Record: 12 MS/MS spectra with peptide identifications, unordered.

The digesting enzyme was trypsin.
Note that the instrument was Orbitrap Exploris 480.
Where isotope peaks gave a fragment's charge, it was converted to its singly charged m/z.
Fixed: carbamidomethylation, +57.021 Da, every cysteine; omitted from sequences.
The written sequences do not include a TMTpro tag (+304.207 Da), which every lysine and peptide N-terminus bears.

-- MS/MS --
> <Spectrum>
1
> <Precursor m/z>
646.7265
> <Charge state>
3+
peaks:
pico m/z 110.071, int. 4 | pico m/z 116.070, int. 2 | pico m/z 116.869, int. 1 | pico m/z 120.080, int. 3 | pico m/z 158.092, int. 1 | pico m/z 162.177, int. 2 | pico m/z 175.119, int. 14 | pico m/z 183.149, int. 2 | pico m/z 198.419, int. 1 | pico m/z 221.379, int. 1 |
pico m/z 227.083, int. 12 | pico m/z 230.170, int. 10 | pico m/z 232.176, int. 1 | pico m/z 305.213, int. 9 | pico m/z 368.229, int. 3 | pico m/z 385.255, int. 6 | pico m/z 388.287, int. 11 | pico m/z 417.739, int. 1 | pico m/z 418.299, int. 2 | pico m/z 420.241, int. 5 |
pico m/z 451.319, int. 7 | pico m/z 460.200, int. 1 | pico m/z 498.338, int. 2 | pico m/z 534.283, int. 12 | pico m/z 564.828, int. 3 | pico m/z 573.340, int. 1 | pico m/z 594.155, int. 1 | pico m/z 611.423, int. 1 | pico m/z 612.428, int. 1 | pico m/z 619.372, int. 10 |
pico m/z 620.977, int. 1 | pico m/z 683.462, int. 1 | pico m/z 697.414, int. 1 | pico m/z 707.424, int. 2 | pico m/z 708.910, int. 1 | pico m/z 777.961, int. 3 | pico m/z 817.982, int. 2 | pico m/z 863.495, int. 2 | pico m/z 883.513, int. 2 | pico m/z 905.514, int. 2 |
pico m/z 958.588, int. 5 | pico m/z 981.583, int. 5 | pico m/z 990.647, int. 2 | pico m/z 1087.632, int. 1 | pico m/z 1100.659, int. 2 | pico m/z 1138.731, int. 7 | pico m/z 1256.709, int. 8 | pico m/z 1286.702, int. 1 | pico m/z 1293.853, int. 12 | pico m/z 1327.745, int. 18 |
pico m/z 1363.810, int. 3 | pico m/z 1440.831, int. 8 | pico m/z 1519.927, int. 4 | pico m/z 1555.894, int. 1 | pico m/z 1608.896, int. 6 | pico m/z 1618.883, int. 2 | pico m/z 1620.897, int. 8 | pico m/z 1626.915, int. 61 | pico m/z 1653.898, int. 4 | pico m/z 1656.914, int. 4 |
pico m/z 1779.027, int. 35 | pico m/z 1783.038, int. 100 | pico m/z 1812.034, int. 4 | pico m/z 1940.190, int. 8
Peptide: DKEFQAILPLR (prob. 0.99)
Precursor error: -1.0 ppm | Neutral mass: 1937.158 Da
Fragment annotation: 120.080: imm F, 158.092: y1-NH3, 175.119: y1, 305.213: intact tag, 368.229: y3-NH3, 385.255: y3, 420.241: b1, 498.338: y4, 564.828: b4++, 611.423: y5, 981.583: b3, 1256.709: b5, 1327.745: b6, 1440.831: b7

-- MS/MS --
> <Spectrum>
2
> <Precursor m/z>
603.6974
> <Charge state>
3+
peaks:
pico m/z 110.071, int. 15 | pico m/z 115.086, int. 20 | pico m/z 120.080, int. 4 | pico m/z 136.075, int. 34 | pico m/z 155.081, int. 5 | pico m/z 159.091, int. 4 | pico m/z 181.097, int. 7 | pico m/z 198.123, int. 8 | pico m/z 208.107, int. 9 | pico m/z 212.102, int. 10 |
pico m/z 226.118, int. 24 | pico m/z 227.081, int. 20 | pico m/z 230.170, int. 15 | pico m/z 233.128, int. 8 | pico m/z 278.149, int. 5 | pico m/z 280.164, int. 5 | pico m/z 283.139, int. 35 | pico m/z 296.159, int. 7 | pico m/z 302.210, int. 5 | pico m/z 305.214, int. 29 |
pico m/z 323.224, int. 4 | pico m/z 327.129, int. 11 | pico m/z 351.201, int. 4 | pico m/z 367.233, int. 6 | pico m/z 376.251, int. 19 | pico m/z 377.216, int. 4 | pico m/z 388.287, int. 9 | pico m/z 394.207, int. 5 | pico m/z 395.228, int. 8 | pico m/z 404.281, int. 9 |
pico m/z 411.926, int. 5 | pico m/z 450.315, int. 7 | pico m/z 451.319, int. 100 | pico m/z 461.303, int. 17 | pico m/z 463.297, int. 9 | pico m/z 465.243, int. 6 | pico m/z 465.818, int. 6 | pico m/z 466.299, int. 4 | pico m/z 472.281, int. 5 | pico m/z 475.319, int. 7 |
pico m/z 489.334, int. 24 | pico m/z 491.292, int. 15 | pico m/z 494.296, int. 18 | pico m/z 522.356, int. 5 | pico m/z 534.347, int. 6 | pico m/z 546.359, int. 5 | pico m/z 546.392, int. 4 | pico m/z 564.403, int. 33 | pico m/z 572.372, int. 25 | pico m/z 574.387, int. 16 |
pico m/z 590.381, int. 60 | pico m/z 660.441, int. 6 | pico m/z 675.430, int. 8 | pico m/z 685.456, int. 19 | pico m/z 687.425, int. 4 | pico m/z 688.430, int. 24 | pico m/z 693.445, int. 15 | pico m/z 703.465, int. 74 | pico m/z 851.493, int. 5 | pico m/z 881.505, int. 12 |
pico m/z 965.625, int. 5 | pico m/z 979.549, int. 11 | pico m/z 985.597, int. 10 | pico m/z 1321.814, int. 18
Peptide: ALTLPQGMEIK (prob. 0.99)
Precursor error: -1.3 ppm | Neutral mass: 1808.070 Da
Fragment annotation: 198.123: internal PQ-CO, 226.118: internal PQ, 283.139: internal PQG, 305.214: intact tag, 376.251: b1, 451.319: y1, 489.334: b2, 546.392: y2-H2O, 564.403: y2, 572.372: b3-H2O, 590.381: b3, 675.430: y3-H2O, 685.456: b4-H2O, 693.445: y3, 703.465: b4, 881.505: y5, 985.597: b7

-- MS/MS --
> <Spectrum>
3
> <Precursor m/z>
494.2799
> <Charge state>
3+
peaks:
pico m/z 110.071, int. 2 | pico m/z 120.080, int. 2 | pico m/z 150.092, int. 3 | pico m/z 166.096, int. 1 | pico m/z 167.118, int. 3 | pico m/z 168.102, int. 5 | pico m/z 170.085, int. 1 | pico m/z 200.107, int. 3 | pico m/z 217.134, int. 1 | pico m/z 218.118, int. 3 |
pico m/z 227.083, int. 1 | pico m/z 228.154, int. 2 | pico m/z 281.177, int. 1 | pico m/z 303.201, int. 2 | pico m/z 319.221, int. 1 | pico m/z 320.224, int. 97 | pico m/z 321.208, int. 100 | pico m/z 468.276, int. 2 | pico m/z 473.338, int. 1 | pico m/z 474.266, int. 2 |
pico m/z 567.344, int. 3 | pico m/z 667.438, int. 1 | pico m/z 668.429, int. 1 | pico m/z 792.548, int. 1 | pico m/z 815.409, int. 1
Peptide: YVVFGHGEIR (prob. 0.90)
Precursor error: +1.3 ppm | Neutral mass: 1479.818 Da
Fragment annotation: 110.071: imm H, 120.080: imm F, 468.276: b1, 474.266: y4, 567.344: b2, 815.409: y7

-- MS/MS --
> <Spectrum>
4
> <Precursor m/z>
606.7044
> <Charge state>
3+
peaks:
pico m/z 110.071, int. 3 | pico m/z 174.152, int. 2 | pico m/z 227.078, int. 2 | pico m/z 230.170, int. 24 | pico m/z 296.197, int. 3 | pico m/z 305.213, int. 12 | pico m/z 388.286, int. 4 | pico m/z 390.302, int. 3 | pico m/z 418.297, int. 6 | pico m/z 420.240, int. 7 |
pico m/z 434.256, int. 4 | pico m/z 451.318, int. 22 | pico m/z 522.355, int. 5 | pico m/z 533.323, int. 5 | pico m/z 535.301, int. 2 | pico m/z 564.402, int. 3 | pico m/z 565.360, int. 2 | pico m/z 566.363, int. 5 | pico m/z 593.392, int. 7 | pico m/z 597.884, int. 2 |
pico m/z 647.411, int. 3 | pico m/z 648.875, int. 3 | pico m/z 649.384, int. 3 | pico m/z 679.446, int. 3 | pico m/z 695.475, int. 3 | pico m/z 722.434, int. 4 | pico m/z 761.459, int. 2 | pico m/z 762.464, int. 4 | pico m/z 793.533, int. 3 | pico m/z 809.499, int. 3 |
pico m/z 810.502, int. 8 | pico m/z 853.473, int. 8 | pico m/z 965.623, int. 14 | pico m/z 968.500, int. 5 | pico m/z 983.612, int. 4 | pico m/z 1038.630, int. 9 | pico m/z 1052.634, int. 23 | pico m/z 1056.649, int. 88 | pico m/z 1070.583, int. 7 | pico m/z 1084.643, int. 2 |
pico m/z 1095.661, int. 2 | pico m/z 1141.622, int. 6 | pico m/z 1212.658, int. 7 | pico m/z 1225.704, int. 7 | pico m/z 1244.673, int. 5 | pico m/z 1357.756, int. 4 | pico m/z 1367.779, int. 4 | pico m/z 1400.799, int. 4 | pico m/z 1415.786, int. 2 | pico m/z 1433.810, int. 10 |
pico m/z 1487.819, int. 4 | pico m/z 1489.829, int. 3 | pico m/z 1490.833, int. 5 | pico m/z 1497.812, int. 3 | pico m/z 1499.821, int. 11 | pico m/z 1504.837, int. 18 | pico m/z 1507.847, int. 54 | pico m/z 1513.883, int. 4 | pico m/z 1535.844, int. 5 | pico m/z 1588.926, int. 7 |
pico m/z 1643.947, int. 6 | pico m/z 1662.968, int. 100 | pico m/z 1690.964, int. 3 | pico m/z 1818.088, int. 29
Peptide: LKDMEAAK (prob. 0.90)
Precursor error: +0.6 ppm | Neutral mass: 1817.091 Da
Fragment annotation: 305.213: intact tag, 390.302: a1, 418.297: b1, 451.318: y1, 522.355: y2, 593.392: y3, 648.875: b6++, 722.434: y4, 853.473: y5, 965.623: b3, 968.500: y6, 1225.704: b5, 1367.779: b7, 1400.799: y7, 1818.088: precursor

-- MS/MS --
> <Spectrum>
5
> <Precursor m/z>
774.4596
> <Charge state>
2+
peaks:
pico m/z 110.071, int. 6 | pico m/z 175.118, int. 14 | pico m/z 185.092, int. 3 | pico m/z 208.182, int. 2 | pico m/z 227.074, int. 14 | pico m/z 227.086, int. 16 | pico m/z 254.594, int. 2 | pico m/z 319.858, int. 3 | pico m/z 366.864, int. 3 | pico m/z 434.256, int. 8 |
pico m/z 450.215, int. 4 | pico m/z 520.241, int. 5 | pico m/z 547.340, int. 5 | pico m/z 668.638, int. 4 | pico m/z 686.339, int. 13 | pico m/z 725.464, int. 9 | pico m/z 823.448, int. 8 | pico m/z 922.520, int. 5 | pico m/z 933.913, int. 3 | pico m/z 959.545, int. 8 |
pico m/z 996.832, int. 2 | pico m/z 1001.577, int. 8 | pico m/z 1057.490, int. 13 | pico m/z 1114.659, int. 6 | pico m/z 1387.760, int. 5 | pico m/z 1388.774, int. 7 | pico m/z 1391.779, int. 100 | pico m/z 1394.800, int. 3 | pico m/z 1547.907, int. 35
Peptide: EIFEVPAVALR (prob. 0.99)
Precursor error: +0.2 ppm | Neutral mass: 1546.905 Da
Fragment annotation: 175.118: y1, 434.256: b1, 547.340: b2, 725.464: y7, 823.448: b4, 922.520: b5, 1001.577: y9, 1114.659: y10, 1547.907: precursor

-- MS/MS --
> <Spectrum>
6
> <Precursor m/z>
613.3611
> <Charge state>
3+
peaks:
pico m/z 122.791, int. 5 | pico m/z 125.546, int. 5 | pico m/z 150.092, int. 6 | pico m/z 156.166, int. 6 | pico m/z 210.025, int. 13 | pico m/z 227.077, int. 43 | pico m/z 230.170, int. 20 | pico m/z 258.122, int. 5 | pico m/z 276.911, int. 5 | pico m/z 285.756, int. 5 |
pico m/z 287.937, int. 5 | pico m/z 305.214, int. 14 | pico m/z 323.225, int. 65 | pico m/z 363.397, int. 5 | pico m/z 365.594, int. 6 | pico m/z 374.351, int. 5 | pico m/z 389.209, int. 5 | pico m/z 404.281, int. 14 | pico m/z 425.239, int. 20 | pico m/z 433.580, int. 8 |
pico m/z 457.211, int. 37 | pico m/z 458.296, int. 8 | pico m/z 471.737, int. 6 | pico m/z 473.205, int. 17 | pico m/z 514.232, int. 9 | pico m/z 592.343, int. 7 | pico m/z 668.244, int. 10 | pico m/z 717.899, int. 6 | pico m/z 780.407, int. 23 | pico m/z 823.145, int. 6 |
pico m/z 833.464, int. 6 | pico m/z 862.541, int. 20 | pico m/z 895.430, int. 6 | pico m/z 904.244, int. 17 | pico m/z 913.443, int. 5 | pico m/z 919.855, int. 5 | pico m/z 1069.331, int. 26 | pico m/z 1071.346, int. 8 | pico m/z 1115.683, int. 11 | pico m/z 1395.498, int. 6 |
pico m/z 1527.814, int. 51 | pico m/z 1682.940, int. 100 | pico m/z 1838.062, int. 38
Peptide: VMGMGPVPASKR (prob. 0.90)
Precursor error: +2.8 ppm | Neutral mass: 1837.061 Da
Fragment annotation: 305.214: intact tag, 404.281: b1, 592.343: b3, 717.899: y11++, 780.407: b5, 862.541: y5, 1115.683: y8, 1838.062: precursor

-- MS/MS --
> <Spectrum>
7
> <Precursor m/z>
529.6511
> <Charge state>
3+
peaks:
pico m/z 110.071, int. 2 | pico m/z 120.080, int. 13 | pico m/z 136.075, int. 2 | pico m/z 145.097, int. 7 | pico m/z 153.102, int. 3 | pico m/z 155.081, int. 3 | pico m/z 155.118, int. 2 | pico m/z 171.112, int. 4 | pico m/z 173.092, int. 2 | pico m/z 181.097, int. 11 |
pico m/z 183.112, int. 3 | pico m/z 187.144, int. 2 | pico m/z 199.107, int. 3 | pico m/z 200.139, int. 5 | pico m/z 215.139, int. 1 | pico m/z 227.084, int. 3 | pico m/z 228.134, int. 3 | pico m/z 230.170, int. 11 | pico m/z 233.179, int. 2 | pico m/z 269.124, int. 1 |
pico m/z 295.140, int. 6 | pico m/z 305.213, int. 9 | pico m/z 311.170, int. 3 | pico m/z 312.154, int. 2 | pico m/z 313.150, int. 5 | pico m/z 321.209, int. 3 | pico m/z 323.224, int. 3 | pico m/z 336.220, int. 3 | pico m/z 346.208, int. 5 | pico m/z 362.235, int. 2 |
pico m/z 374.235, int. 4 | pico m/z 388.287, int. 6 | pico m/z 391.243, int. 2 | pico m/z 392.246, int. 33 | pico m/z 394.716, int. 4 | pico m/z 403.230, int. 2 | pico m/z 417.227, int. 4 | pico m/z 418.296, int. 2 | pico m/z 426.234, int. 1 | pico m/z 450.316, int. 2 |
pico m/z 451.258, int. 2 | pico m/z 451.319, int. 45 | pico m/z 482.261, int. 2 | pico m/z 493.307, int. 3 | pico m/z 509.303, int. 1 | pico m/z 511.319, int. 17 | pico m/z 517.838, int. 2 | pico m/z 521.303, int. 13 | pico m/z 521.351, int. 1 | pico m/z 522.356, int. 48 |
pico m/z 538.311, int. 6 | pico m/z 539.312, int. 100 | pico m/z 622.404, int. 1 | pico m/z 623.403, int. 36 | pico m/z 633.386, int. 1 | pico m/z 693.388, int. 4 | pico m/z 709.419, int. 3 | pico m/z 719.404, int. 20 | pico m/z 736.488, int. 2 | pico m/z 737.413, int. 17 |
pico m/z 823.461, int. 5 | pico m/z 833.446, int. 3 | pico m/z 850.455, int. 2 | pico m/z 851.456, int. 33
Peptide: SFPTNLTAK (prob. 0.99)
Precursor error: -0.6 ppm | Neutral mass: 1585.931 Da
Fragment annotation: 120.080: imm F, 145.097: internal TA-CO, 155.081: internal TA-H2O, 171.112: internal PT-CO, 173.092: internal TA, 181.097: internal PT-H2O, 187.144: internal LT-CO, 199.107: internal PT, 200.139: internal NL-CO, 215.139: internal LT, 228.134: internal NL, 295.140: internal PTN-H2O, 305.213: intact tag, 313.150: internal PTN, 392.246: b1, 426.234: internal PTNL, 451.319: y1, 511.319: a2, 521.303: b2-H2O, 522.356: y2, 539.312: b2, 623.403: y3, 709.419: a4, 719.404: b4-H2O, 736.488: y4, 737.413: b4, 823.461: a5, 833.446: b5-H2O, 851.456: b5

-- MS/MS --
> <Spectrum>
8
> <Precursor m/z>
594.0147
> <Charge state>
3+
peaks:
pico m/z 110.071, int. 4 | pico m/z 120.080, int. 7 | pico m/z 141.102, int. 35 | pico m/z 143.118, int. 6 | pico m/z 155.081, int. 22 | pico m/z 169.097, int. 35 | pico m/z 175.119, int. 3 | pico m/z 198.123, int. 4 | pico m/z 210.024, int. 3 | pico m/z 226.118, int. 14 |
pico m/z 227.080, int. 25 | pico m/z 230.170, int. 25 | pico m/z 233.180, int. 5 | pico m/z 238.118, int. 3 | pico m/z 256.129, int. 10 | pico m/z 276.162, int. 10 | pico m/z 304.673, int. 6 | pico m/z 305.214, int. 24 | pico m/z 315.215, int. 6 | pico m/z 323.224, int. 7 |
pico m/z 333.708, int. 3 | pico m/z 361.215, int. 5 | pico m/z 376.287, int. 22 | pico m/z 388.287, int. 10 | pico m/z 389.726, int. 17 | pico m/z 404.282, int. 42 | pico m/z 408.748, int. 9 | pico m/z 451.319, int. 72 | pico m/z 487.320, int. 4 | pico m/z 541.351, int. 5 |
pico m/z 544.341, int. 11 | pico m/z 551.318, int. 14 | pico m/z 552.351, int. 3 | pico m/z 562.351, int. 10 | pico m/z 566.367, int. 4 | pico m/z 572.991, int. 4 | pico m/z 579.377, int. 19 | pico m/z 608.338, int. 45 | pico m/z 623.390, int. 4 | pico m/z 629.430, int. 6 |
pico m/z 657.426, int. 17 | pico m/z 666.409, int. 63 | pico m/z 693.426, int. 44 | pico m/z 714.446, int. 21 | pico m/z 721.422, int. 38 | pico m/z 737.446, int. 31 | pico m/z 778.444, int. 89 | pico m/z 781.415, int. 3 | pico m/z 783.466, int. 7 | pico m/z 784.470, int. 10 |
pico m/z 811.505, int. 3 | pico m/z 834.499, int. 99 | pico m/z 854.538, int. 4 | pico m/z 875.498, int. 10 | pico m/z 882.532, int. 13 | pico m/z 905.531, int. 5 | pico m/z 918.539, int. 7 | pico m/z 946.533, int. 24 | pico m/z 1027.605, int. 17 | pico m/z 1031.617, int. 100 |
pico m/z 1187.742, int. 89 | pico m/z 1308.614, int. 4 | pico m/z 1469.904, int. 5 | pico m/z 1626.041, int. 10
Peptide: VM[+15.9949]GIGPAPASQK (prob. 0.99)
Precursor error: +0.7 ppm | Neutral mass: 1779.022 Da
Fragment annotation: 141.102: internal PA-CO, 155.081: internal GP, 169.097: internal PA, 226.118: internal GPA, 238.118: internal PAS-H2O, 256.129: internal PAS, 305.214: intact tag, 333.708: y3++, 376.287: a1, 404.282: b1, 408.748: y5-H2O++, 451.319: y1, 487.320: b2-CH4SO, 544.341: b3-CH4SO, 551.318: b2, 562.351: y2-NH3, 579.377: y2, 608.338: b3, 657.426: b4-CH4SO, 666.409: y3, 693.426: a4, 714.446: b5-CH4SO, 721.422: b4, 737.446: y4, 778.444: b5, 834.499: y5, 875.498: b6, 882.532: b7-CH4SO, 905.531: y6, 918.539: a7, 946.533: b7

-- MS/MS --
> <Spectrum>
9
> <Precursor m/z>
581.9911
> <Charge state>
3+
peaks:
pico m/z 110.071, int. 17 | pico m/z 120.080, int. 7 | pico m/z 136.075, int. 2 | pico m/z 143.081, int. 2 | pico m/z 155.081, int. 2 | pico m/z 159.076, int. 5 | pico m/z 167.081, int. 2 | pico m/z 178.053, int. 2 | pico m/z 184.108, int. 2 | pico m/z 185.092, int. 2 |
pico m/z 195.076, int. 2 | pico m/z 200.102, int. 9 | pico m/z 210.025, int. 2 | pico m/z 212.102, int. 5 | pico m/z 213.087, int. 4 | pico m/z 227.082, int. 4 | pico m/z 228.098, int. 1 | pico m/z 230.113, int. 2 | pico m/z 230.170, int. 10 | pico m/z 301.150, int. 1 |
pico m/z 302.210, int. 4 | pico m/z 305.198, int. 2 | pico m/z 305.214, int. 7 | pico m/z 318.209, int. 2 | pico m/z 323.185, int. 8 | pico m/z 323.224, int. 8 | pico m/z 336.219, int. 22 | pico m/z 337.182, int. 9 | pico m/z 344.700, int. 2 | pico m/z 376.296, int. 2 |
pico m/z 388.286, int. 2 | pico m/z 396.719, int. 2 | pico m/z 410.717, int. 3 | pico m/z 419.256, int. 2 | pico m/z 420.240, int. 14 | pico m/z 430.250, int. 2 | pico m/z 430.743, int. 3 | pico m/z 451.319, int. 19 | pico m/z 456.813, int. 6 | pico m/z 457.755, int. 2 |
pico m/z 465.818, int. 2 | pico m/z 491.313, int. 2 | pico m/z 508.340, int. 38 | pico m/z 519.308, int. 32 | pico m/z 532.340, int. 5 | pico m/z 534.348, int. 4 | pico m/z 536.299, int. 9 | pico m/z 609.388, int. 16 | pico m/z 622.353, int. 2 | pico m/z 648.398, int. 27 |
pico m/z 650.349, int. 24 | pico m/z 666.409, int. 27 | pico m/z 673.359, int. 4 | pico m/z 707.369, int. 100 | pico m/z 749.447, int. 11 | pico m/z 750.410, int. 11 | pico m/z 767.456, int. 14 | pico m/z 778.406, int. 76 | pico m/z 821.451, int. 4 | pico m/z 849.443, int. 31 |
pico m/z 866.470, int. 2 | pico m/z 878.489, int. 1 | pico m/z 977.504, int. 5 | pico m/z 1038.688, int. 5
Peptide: DVMGAAQTGTGK (prob. 0.99)
Precursor error: +1.9 ppm | Neutral mass: 1742.951 Da
Fragment annotation: 143.081: internal AA, 159.076: internal TG, 200.102: internal AQ, 212.102: internal QT-H2O, 230.113: internal QT, 301.150: internal AQT, 305.198: y3++, 305.214: intact tag, 420.240: b1, 451.319: y1, 491.313: a2, 508.340: y2, 519.308: b2, 609.388: y3, 622.353: a3, 648.398: y4-H2O, 650.349: b3, 666.409: y4, 707.369: b4, 749.447: y5-H2O, 750.410: a5, 767.456: y5, 778.406: b5, 821.451: a6, 849.443: b6, 878.489: y6-NH3, 977.504: b7

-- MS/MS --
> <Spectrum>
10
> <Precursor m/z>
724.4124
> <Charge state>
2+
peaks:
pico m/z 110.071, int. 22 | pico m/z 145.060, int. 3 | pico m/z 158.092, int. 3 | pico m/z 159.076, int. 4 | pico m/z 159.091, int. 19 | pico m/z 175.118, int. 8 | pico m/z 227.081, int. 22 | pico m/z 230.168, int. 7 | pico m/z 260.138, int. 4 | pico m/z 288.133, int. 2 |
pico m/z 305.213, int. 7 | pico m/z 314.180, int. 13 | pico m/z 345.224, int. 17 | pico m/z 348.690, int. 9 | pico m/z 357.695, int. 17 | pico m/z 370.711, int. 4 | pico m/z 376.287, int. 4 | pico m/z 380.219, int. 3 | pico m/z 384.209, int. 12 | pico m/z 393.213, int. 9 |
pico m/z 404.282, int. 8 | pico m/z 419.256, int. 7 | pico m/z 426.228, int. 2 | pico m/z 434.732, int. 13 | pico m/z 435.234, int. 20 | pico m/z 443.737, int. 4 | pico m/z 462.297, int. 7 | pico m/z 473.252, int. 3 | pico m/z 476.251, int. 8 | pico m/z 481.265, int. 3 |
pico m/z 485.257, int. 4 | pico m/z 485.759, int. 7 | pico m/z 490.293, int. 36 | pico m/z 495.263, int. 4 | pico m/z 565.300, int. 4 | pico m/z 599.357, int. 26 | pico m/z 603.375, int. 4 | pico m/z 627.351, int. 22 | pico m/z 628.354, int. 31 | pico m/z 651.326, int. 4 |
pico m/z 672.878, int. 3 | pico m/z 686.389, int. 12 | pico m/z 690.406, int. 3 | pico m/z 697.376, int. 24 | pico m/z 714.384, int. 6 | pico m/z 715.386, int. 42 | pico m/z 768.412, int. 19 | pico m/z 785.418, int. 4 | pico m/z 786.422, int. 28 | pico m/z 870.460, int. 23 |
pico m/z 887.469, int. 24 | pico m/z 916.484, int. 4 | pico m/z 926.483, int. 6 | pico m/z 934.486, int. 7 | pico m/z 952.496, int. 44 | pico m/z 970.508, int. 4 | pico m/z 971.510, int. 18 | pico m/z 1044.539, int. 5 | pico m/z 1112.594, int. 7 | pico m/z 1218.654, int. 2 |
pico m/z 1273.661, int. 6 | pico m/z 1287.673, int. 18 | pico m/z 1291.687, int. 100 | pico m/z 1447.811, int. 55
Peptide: VQASIQGDAVR (prob. 0.90)
Precursor error: -0.9 ppm | Neutral mass: 1446.810 Da
Fragment annotation: 158.092: y1-NH3, 175.118: y1, 305.213: intact tag, 345.224: y3, 376.287: a1, 404.282: b1, 603.375: b3, 690.406: b4, 916.484: y9, 1044.539: y10, 1447.811: precursor

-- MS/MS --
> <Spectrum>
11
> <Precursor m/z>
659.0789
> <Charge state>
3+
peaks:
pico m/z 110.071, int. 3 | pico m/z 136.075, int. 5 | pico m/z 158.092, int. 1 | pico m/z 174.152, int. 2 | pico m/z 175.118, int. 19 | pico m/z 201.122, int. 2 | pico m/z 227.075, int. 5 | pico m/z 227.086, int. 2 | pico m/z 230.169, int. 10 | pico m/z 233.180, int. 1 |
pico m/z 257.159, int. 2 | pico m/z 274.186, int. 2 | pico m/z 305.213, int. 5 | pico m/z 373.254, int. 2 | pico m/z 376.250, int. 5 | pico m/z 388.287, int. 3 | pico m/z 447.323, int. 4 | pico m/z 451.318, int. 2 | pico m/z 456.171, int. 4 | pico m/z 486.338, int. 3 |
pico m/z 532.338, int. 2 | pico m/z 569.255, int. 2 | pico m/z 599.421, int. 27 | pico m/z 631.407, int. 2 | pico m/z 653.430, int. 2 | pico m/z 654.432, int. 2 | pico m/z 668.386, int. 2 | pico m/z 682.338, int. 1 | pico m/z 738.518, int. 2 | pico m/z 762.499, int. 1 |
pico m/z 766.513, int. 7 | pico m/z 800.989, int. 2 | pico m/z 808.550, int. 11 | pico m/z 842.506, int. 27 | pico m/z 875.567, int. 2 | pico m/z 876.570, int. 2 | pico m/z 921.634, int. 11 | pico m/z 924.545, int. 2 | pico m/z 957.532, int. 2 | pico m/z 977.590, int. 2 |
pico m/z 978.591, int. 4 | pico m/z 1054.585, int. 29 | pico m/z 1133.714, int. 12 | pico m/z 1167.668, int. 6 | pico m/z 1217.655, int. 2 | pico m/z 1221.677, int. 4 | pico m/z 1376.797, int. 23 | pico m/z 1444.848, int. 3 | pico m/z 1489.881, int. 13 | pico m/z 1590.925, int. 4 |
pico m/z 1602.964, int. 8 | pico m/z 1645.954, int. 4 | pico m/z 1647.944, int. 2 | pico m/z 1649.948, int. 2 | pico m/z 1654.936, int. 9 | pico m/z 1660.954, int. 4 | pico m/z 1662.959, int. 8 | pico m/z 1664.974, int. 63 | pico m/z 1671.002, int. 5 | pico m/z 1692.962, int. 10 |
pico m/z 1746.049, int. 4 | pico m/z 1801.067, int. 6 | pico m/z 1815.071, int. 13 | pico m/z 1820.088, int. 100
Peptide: AKLPDQDILVVR (prob. 0.99)
Precursor error: +1.3 ppm | Neutral mass: 1974.215 Da
Fragment annotation: 158.092: y1-NH3, 175.118: y1, 257.159: y2-NH3, 274.186: y2, 305.213: intact tag, 373.254: y3, 376.250: b1, 456.171: internal PDQD, 486.338: y4, 569.255: internal PDQDI, 599.421: y5, 682.338: internal PDQDIL, 808.550: b2, 842.506: y7, 921.634: b3, 957.532: y8, 1054.585: y9, 1133.714: b5, 1167.668: y10, 1376.797: b7, 1489.881: b8, 1602.964: b9

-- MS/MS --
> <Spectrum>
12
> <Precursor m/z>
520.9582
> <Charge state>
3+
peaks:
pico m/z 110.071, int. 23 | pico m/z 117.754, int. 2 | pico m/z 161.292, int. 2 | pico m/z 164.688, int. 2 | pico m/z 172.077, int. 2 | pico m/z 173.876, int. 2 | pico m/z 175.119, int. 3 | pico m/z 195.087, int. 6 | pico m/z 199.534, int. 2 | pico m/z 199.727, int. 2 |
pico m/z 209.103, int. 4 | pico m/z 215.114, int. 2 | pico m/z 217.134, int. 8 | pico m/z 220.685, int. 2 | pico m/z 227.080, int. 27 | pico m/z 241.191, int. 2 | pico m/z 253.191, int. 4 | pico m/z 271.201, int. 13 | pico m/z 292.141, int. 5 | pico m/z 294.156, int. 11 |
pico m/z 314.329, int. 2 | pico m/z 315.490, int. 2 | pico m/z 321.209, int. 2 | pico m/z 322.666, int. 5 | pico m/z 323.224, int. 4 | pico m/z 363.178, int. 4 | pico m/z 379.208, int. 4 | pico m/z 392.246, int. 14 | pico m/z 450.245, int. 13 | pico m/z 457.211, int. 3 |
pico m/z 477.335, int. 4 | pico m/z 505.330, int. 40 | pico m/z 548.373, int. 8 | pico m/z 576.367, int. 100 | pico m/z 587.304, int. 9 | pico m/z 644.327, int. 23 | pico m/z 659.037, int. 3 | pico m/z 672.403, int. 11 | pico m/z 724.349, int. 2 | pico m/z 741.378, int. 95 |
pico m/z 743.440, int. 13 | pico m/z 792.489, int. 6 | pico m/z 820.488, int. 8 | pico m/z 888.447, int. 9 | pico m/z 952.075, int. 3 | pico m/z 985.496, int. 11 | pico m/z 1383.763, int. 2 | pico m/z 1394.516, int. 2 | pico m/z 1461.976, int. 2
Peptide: SLAPFPGHAFGR (prob. 0.99)
Precursor error: -0.4 ppm | Neutral mass: 1559.853 Da
Fragment annotation: 110.071: imm H, 175.119: y1, 195.087: internal GH, 209.103: internal HA, 215.114: y2-NH3, 292.141: internal PGH, 294.156: y5++, 322.666: y6++, 363.178: internal PGHA, 379.208: y3, 392.246: b1, 450.245: y4, 477.335: a2, 505.330: b2, 548.373: a3, 576.367: b3, 587.304: y5, 644.327: y6, 724.349: y7-NH3, 741.378: y7, 792.489: a5, 820.488: b5, 888.447: y8, 985.496: y9